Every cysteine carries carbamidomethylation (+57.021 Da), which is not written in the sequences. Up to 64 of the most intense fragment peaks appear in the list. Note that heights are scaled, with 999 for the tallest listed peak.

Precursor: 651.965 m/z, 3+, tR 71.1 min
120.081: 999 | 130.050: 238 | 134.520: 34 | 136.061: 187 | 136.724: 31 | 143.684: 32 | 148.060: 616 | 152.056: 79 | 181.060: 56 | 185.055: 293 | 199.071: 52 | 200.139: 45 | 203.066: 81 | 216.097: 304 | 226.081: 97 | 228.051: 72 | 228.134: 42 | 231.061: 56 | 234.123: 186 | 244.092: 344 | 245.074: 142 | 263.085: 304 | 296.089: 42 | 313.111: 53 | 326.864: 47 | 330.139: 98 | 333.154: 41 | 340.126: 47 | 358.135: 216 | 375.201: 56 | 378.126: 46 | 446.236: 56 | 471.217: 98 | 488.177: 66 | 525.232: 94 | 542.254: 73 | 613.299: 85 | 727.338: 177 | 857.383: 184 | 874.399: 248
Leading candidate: NENLAANFLLSQNFDDE (secure, 99%)
Formula: C84H124N22O32
Calculated monoisotopic mass: 1952.8752 Da
Intensity explained: 80%
Bond coverage: 9 of 16
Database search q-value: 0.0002
Protein: UV excision repair protein RAD23 homolog A (RAD23A, P54725)
Residues: 347-363
Residues the ladder does not order: N1-E2, L9-D15
Matched peaks:
immonium F: 120.081
y1: 148.060
b2: 244.092
a2: 216.097
y2: 263.085
b8: 874.399
y1-H2O: 130.050
b3: 358.135
b8-NH3: 857.383
b7: 727.338
y2-H2O: 245.074
b4: 471.217
a3: 330.139
b2-H2O: 226.081
b5-NH3: 525.232
b6: 613.299
int. DD-CO: 203.066
b5: 542.254
int. NFL: 375.201
int. ANFL: 446.236
int. DD: 231.061
b3-H2O: 340.126
int. FDD: 378.126
int. NL-CO: 200.139
int. NL: 228.134
int. ANF: 333.154

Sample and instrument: Sample species: Homo sapiens. The peptides result from digestion with trypsin. For these measurements the instrument was Q Exactive Plus.